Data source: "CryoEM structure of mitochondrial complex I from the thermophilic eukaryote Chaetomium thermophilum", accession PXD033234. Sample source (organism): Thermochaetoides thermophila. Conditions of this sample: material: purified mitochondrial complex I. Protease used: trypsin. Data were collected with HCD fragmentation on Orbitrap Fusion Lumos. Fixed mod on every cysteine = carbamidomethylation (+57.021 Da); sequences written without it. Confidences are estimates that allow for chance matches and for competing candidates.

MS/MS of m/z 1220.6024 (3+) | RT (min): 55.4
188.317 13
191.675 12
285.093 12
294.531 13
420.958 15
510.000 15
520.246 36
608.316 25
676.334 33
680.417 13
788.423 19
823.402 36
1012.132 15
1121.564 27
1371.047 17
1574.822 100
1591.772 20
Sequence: SLHAAQPGADSSGVESLFETTPGTVVANLFGVGSSGGR, 0.60
Explained peaks: 520.246: y_6; 608.316: b_6; 676.334: y_8; 823.402: y_9; 1121.564: y_12; 1574.822: y_17